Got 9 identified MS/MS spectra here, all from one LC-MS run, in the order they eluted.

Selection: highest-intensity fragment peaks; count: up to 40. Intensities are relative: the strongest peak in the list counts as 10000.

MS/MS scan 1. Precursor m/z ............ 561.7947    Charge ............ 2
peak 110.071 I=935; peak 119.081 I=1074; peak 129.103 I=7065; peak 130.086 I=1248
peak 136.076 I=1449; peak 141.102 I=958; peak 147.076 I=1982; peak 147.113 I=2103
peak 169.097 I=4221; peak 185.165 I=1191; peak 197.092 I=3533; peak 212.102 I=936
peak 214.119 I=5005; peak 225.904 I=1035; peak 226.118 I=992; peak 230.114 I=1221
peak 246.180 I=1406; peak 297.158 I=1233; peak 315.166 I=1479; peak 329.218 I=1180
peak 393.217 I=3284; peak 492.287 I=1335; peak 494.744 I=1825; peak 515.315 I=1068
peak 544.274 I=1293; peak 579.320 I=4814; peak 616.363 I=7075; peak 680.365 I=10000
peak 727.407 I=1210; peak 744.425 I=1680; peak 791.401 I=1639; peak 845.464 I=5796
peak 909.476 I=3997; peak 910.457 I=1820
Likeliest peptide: VNTQTSVM[Oxidation]VK
Confidence: high, 99%
Lower-ranked matches: none found
Monoisotopic mass: 1121.5751 Da; Species: Solanum lycopersicum; Measured neutral mass: 1121.575 Da
Annotated peaks: 129.103 y1-H2O, 130.086 y1-NH3, 147.113 y1, 197.092 b2-NH3, 212.102 int TQ-H2O, 214.119 b2, 230.114 int TQ, 246.180 y2, 297.158 b3-H2O, 315.166 b3, 329.218 y3-CH4SO, 393.217 y3, 492.287 y4, 544.274 b5, 579.320 y5, 680.365 y6, 744.425 y7-CH4SO, 791.401 y7-NH3, 909.476 y8

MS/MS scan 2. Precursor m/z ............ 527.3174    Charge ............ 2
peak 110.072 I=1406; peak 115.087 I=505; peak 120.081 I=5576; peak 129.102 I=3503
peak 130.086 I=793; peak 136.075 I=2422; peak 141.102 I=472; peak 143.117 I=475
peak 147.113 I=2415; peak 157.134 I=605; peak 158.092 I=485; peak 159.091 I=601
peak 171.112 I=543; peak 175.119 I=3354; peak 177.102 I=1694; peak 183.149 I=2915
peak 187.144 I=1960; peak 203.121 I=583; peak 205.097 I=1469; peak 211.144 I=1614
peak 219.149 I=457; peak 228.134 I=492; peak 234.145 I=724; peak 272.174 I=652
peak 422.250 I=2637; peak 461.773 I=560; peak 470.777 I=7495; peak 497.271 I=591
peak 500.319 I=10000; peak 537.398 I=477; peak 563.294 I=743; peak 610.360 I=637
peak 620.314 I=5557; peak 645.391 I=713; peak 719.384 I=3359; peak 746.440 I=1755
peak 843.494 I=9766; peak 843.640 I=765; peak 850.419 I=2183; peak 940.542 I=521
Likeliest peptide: IPPTLANLSK
Confidence: high, 99%
Lower-ranked matches: none found
Monoisotopic mass: 1052.6230 Da; Species: Solanum lycopersicum; Measured neutral mass: 1052.620 Da
Annotated peaks: 129.102 y1-H2O, 130.086 y1-NH3, 147.113 y1, 183.149 a2, 211.144 b2, 234.145 y2, 422.250 y8²⁺, 461.773 y9-H2O²⁺, 470.777 y9²⁺, 497.271 int PTLAN, 610.360 int PTLANL, 645.391 y6, 746.440 y7, 843.494 y8, 940.542 y9
Likely interfering peptide: GFMVGPYQR/2 at m/z 527.76, with 175.119 y1, 205.097 b2, 563.294 y4, 620.314 y5, 719.384 y6, 850.419 y7

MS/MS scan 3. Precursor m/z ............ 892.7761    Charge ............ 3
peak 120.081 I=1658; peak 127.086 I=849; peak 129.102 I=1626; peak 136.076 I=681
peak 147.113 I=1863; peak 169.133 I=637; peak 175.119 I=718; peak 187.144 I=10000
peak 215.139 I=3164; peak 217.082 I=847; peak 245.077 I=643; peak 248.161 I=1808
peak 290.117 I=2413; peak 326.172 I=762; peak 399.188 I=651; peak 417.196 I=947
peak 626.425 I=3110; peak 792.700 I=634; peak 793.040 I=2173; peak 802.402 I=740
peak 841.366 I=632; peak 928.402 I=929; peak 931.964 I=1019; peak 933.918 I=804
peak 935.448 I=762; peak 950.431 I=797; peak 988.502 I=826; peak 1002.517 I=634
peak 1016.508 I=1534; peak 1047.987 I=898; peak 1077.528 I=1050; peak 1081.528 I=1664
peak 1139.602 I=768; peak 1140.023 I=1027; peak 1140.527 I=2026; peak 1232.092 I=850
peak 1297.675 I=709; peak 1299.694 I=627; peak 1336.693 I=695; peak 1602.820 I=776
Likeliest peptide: TLSDVEGLC[Carbamidomethyl]VSFAGTHSSSDPVLAVK
Confidence: fairly high, 90%
Lower-ranked matches: none found
Monoisotopic mass: 2675.3112 Da; Species: Solanum lycopersicum; Measured neutral mass: 2675.306 Da
Annotated peaks: 120.081 immonium F, 129.102 y1-H2O, 147.113 y1, 187.144 a2, 215.139 b2, 399.188 b4-H2O, 417.196 b4, 626.425 y6, 1016.508 y20²⁺, 1139.602 y11, 1297.675 y13, 1602.820 y16

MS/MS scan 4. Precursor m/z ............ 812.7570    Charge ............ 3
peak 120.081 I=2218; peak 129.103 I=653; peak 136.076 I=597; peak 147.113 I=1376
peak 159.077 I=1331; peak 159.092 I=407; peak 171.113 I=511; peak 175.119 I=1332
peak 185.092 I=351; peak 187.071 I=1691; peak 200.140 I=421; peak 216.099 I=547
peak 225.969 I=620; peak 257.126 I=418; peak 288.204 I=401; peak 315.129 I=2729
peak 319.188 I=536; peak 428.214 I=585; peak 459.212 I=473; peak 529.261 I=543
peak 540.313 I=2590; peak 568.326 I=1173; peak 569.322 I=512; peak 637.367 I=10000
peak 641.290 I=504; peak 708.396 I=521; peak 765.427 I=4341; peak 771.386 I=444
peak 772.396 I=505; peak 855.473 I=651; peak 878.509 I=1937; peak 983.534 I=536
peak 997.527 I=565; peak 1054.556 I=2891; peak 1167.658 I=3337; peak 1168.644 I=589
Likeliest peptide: DAQLTELEMQQASLLGAPPPAGAK
Confidence: fairly high, 90%
Lower-ranked matches: none found
Monoisotopic mass: 2435.2366 Da; Species: Solanum lycopersicum; Measured neutral mass: 2435.249 Da
Annotated peaks: 129.103 y1-H2O, 147.113 y1, 159.077 a2, 171.113 int LG, 187.071 b2, 200.140 y2-H2O, 257.126 int QQ, 315.129 b3, 319.188 y7²⁺, 428.214 b4, 529.261 b5, 540.313 y6, 637.367 y7, 708.396 y8, 765.427 y9, 771.386 b7, 878.509 y10

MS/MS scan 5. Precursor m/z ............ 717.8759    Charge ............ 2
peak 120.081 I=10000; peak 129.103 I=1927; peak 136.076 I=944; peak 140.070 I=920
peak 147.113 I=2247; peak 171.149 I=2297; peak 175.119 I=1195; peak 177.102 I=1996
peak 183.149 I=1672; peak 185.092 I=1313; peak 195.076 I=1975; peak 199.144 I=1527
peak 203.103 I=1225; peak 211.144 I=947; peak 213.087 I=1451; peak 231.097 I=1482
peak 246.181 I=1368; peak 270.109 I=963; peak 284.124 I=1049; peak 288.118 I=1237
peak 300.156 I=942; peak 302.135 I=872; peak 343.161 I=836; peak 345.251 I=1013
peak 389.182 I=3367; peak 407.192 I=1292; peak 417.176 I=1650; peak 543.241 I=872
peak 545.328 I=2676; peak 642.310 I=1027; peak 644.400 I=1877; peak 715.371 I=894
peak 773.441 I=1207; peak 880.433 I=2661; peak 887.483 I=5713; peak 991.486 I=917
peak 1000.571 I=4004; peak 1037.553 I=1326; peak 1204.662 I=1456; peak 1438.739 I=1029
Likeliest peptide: ETGFLNEVAEVVK
Confidence: high, 99%
Lower-ranked matches: none found
Monoisotopic mass: 1433.7402 Da; Species: Solanum lycopersicum; Measured neutral mass: 1433.737 Da
Annotated peaks: 120.081 immonium F, 129.103 y1-H2O, 147.113 y1, 171.149 int VV-CO, 199.144 int VV, 203.103 a2, 213.087 b2-H2O, 231.097 b2, 246.181 y2, 270.109 b3-H2O, 288.118 b3, 300.156 int EVA, 343.161 int NEV, 345.251 y3, 417.176 b4-H2O, 545.328 y5, 644.400 y6, 773.441 y7, 887.483 y8, 1000.571 y9, 1204.662 y11

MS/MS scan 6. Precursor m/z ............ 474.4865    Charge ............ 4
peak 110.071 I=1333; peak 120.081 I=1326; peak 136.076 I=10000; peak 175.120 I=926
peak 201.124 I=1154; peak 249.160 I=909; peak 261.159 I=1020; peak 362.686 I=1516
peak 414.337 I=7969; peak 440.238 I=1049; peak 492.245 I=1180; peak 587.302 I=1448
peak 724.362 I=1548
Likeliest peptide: IYADGIYDLFHFGHAR
Confidence: fairly high, 90%
Lower-ranked matches: none found
Monoisotopic mass: 1893.9162 Da; Species: Solanum lycopersicum; Measured neutral mass: 1893.917 Da
Annotated peaks: 110.071 immonium H, 120.081 immonium F, 136.076 immonium Y, 175.120 y1, 249.160 a2, 261.159 int LF, 362.686 y6²⁺, 440.238 y4, 587.302 y5, 724.362 y6

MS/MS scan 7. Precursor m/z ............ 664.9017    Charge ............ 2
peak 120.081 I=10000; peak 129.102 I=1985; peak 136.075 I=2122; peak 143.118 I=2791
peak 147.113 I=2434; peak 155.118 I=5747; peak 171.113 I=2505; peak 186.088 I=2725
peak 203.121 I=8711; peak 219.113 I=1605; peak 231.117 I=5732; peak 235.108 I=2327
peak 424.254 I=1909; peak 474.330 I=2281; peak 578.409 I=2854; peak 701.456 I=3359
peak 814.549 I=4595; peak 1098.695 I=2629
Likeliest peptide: VMANVLVQTILK
Confidence: fairly high, 90%
Lower-ranked matches: none found
Monoisotopic mass: 1327.7897 Da; Species: Solanum lycopersicum; Measured neutral mass: 1327.789 Da
Annotated peaks: 129.102 y1-H2O, 147.113 y1, 186.088 int AN, 203.121 a2, 231.117 b2, 474.330 y4, 701.456 y6, 814.549 y7, 1098.695 y10

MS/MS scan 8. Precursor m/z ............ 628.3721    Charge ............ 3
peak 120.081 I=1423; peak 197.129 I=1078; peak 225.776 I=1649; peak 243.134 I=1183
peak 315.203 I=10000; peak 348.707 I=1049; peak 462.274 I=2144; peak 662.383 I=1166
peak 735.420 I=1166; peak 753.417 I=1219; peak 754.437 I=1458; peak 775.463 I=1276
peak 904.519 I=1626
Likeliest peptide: QILINGGGLLELTVFPAK
Confidence: fairly high, 90%
Lower-ranked matches: none found
Monoisotopic mass: 1882.0928 Da; Measured neutral mass: 1882.094 Da
Annotated peaks: 120.081 immonium F, 243.134 int LE, 315.203 y3, 462.274 y4, 662.383 y6, 735.420 b8-H2O, 753.417 b8, 775.463 y7, 904.519 y8

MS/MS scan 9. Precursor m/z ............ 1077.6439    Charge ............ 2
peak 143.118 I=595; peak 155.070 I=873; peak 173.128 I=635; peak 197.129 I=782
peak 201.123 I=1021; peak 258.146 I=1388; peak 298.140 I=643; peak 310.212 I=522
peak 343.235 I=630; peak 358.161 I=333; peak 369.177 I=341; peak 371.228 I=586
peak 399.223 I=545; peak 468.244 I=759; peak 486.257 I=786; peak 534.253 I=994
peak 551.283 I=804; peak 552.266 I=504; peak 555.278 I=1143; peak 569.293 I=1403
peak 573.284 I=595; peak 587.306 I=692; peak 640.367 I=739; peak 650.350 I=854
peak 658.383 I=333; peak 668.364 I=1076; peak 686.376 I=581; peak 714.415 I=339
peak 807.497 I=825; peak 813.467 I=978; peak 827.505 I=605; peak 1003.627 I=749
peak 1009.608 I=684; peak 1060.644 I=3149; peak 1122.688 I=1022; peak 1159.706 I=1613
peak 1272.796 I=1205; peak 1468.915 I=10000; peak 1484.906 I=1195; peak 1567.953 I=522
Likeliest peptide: SLGIDTVPVLVGPVSFLLLSK
Confidence: high, 99%
Lower-ranked matches: none found
Monoisotopic mass: 2153.2711 Da; Species: Solanum lycopersicum; Measured neutral mass: 2153.273 Da
Annotated peaks: 173.128 a2, 197.129 int VP, 201.123 b2, 258.146 b3, 310.212 int PVL, 343.235 a4, 371.228 b4, 399.223 int LGID, 468.244 b5-H2O, 486.257 b5, 569.293 b6-H2O, 587.306 b6, 658.383 a7, 668.364 b7-H2O, 686.376 b7, 807.497 y7, 1003.627 y9, 1060.644 y10, 1159.706 y11, 1272.796 y12, 1468.915 y14

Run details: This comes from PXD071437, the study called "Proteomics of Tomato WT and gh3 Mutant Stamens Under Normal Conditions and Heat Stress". Derived from Solanum lycopersicum. Conditions of this sample: strain: Micro-Tom; material: stamens from 10 mm floral buds. Digestion was done with trypsin. Run on Q Exactive.